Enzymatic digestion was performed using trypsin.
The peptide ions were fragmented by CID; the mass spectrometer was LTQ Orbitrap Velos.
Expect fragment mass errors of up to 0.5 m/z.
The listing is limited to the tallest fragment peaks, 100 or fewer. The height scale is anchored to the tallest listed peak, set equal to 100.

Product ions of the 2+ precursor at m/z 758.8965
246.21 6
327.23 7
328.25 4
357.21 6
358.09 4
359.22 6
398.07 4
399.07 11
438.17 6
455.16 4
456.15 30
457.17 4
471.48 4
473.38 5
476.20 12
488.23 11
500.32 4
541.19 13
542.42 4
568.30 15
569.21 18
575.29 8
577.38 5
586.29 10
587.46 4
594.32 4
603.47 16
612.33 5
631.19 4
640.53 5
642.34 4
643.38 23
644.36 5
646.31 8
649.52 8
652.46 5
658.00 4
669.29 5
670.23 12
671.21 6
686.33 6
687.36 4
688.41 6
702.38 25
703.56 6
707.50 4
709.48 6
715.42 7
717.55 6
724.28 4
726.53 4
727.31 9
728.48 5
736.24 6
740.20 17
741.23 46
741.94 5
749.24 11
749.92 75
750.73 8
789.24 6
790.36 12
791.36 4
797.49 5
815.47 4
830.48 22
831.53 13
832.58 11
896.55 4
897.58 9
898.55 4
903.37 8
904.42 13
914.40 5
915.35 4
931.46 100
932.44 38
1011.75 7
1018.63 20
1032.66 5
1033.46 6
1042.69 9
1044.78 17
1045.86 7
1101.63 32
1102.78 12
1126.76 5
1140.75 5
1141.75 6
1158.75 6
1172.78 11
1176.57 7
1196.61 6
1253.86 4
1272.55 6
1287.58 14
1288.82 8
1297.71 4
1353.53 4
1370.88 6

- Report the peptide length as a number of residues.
  Peptide length = 14 residues.

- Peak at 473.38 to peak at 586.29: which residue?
  Taking the difference yields 112.91, in agreement with leucine or isoleucine (L/I), residue mass 113.08.

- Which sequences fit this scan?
  QTDAGITQVDEIVK - 99%

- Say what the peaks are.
  246.21 is y2; 359.22 is y3; 488.23 is y4; 603.47 is y5; 702.38 is y6; 830.48 is y7; 931.46 is y8; 1044.78 is y9; 1101.63 is y10; 1172.78 is y11; 1287.58 is y12; 473.38 is b5; 586.29 is b6; 815.47 is b8; 327.23 is b3-H2O; 398.07 is b4-H2O; 399.07 is b4-NH3; 455.16 is b5-H2O; 456.15 is b5-NH3; 568.30 is b6-H2O; 569.21 is b6-NH3; 669.29 is b7-H2O; 670.23 is b7-NH3; 797.49 is b8-H2O; 896.55 is b9-H2O; 897.58 is b9-NH3; 749.92 is p-H2O++; 457.17 is b5-NH3 iso1; 587.46 is b6 iso1; 671.21 is b7-NH3 iso1; 703.56 is y6 iso1; 831.53 is y7 iso1; 898.55 is b9-NH3 iso1; 932.44 is y8 iso1; 1045.86 is y9 iso1; 1102.78 is y10 iso1

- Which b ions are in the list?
  b5, b6 and b8.

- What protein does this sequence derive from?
  Ribosome-recycling factor (frr, Q1D1I2), residues 163 to 176.

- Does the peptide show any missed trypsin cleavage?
  Count: 0.